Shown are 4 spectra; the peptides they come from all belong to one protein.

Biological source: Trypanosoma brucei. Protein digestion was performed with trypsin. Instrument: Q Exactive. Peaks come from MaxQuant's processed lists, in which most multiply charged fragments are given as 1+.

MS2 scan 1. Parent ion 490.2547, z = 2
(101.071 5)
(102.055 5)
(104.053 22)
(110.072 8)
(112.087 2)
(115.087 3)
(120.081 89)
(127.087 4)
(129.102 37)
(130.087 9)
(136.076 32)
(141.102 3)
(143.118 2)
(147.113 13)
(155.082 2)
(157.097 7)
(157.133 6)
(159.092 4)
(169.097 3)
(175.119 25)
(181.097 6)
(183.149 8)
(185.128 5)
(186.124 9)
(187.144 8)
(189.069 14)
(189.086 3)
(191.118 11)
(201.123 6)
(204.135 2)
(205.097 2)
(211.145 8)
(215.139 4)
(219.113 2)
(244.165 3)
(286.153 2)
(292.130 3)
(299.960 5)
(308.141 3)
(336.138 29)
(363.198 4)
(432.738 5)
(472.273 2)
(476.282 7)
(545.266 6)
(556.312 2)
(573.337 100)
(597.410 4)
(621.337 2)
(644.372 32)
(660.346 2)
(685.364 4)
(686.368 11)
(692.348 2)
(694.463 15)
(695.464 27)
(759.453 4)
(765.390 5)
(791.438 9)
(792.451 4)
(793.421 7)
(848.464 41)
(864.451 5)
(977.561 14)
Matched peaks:
| m/z | ion |
|---|---|
| 104.053 | imm. M |
| 112.087 | imm. R-NH3 |
| 120.081 | imm. F |
| 141.102 | int AP-CO |
| 169.097 | int AP |
| 175.119 | y1 |
| 183.149 | int PL-CO |
| 187.144 | int LT-CO |
| 189.069 | b2 |
| 189.086 | int TS |
| 191.118 | int FA-CO |
| 205.097 | int GF |
| 211.145 | int PL |
| 215.139 | int LT |
| 219.113 | int FA |
| 308.141 | a3 |
| 336.138 | b3 |
| 363.198 | y3 |
| 476.282 | y4 |
| 556.312 | y5-NH3 |
| 573.337 | y5 |
| 644.372 | y6 |
| 791.438 | y7 |
| 848.464 | y8 |
Putative peptide: MGFAPLTSR
Posterior probability: 99%
Also possible: none found

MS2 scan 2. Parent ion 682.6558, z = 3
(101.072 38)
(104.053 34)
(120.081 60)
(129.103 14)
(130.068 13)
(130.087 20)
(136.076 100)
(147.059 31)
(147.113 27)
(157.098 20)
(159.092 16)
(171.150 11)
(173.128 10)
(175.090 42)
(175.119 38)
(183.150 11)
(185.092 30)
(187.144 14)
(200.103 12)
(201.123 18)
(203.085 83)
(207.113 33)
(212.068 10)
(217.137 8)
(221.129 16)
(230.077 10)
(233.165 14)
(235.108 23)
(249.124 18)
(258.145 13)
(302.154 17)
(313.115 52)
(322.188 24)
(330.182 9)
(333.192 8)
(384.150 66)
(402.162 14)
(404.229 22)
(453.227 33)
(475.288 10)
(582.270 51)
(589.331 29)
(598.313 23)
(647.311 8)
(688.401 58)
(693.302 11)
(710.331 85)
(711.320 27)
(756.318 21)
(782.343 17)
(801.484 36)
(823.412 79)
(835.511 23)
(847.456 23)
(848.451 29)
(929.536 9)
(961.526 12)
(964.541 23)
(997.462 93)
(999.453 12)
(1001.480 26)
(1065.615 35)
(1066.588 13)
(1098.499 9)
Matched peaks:
| m/z | ion |
|---|---|
| 101.072 | imm. Q |
| 104.053 | imm. M |
| 120.081 | imm. F |
| 175.090 | a2 |
| 175.119 | y1 |
| 203.085 | b2 |
| 302.154 | b3 |
| 322.188 | y2 |
| 453.227 | y3 |
| 582.270 | y4 |
| 693.302 | y5-NH3 |
| 710.331 | y5 |
| 823.412 | y6 |
| 997.462 | y7 |
| 1098.499 | y8 |
Putative peptide: MAVTFIGNNTC[Propionamide]IQEMFR
Posterior probability: 90%
Also possible: none found

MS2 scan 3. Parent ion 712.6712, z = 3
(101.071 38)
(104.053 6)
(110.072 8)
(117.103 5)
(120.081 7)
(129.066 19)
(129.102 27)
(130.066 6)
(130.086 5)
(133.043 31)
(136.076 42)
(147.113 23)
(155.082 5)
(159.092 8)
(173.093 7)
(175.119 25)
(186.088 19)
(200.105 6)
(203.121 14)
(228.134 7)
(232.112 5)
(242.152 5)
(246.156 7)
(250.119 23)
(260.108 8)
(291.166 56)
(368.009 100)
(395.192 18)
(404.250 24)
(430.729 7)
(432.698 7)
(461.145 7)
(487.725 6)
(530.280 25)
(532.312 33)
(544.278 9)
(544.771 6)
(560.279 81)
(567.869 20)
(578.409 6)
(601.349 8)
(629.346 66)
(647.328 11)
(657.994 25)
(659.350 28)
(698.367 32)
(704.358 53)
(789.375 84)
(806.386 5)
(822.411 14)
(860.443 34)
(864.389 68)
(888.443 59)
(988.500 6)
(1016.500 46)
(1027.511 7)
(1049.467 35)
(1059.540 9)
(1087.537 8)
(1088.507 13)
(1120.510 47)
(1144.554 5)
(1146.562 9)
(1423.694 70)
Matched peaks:
| m/z | ion |
|---|---|
| 101.071 | imm. Q |
| 104.053 | imm. M |
| 129.066 | int AG |
| 129.102 | y1-H2O |
| 130.086 | y1-NH3 |
| 133.043 | imm. C(cam) |
| 147.113 | y1 |
| 186.088 | int GQ |
| 200.105 | int QA |
| 228.134 | int VQ |
| 232.112 | int VC[Carbamidomethyl]-CO |
| 242.152 | int QI |
| 260.108 | int VC[Carbamidomethyl] |
| 291.166 | y3 |
| 395.192 | b6(2+) |
| 404.250 | y4 |
| 432.698 | y8(2+) |
| 461.145 | int QC[Carbamidomethyl]GN[Deamidated] |
| 487.725 | y9-H2O(2+) |
| 530.280 | b4 |
| 532.312 | y5 |
| 544.278 | b9(2+) |
| 601.349 | a5 |
| 629.346 | b5 |
| 647.328 | y6 |
| 704.358 | y7 |
| 789.375 | b6 |
| 860.443 | a7 |
| 864.389 | y8 |
| 888.443 | b7 |
| 1016.500 | b8 |
| 1049.467 | y10 |
| 1059.540 | a9 |
| 1087.537 | b9 |
| 1120.510 | y11 |
| 1144.554 | b10 |
Putative peptide: MREIVC[Carbamidomethyl]VQAGQC[Carbamidomethyl]GN[Deamidated]QIGSK
Posterior probability: 95%
Also possible: none found

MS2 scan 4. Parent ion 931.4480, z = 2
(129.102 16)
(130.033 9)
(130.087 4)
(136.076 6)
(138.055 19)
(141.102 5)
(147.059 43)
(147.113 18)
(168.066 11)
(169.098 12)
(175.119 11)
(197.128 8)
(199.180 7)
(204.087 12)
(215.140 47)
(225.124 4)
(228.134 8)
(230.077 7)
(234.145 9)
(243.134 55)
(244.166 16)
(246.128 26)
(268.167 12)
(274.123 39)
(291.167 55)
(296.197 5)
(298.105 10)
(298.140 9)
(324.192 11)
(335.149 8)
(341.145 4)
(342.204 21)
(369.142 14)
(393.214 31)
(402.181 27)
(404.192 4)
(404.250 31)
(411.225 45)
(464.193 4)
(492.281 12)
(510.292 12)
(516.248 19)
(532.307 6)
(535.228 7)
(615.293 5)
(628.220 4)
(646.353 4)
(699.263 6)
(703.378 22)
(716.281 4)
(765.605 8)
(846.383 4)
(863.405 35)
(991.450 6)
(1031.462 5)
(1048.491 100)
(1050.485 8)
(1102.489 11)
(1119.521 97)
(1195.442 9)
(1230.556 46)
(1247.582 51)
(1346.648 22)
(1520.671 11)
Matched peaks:
| m/z | ion |
|---|---|
| 129.102 | y1-H2O |
| 130.087 | y1-NH3 |
| 147.113 | y1 |
| 215.140 | a2 |
| 225.124 | b2-H2O |
| 228.134 | int VQ |
| 234.145 | y2 |
| 243.134 | b2 |
| 246.128 | int VC[Propionamide]-CO |
| 274.123 | int VC[Propionamide] |
| 291.167 | y3 |
| 324.192 | b3-H2O |
| 342.204 | b3 |
| 402.181 | int C[Propionamide]VQ |
| 404.250 | y4 |
| 516.248 | b4 |
| 532.307 | y5 |
| 615.293 | y12-H2O(2+) |
| 646.353 | y6 |
| 703.378 | y7 |
| 846.383 | y8-NH3 |
| 863.405 | y8 |
| 1031.462 | y10-NH3 |
| 1048.491 | y10 |
| 1102.489 | y11-NH3 |
| 1119.521 | y11 |
| 1230.556 | y12-NH3 |
| 1247.582 | y12 |
| 1346.648 | y13 |
Putative peptide: EIVC[Propionamide]VQAGQC[Carbamidomethyl]GNQIGSK
Posterior probability: 90%
Also possible: none found

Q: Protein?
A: Tubulin beta chain (TB927.1.2330, Q4GYY6).

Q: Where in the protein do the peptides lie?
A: MREIVCVQAGQCGNQIGSK (1-19), EIVCVQAGQCGNQIGSK (3-19), MGFAPLTSR (268-276), MAVTFIGNNTCIQEMFR (363-379).

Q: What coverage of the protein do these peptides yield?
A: Sequence coverage is 10% (45 of 442 residues).